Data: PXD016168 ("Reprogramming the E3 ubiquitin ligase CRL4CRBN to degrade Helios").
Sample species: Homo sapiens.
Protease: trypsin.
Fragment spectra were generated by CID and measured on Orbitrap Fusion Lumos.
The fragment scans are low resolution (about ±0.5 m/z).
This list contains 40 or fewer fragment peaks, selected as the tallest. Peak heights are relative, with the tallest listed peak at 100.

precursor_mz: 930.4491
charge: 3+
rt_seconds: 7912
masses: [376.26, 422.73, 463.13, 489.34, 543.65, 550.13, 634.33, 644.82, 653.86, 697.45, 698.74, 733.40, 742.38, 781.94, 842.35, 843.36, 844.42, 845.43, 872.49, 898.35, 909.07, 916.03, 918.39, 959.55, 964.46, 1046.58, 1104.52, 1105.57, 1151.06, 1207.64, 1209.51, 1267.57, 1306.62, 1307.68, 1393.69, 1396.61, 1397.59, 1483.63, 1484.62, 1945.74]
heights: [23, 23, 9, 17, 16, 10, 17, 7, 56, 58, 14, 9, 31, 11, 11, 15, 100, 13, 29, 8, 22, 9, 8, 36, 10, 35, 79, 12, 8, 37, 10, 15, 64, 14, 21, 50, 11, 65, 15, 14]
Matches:
#1 [TMT6plex]-PMPM[Oxidation]DTSVYESPYSDPEELK[TMT6plex] | 50%
#2 [TMT6plex]-PM[Oxidation]PMDTSVYESPYSDPEELK[TMT6plex] | 45%
Protein: Tyrosine-protein kinase ZAP-70 (ZAP70, P43403); Residues: 307-326
Matched peaks, assuming the first: 376.26 -> y1; 489.34 -> y2; 844.42 -> y5; 422.73 -> y5 2+; 959.55 -> y6; 1046.58 -> y7; 1209.51 -> y8; 1306.62 -> y9; 653.86 -> y9 2+; 1393.69 -> y10; 697.45 -> y10 2+; 843.36 -> y12 2+; 918.39 -> b6; 1104.52 -> b8; 1267.57 -> b9; 634.33 -> b9 2+; 1396.61 -> b10; 698.74 -> b10 2+; 1483.63 -> b11; 742.38 -> b11 2+; 872.49 -> b13 2+; 916.03 -> b14 2+; 1945.74 -> b15; 1151.06 -> b18 2+; 1207.64 -> b19 2+; 644.82 -> y9-H2O 2+; 733.40 -> b11-H2O 2+; 781.94 -> b12-H2O 2+; 964.46 -> b15-H2O 2+; 845.43 -> y5 isotope; 1105.57 -> b8 isotope; 1307.68 -> y9 isotope; 1397.59 -> b10 isotope; 1484.62 -> b11 isotope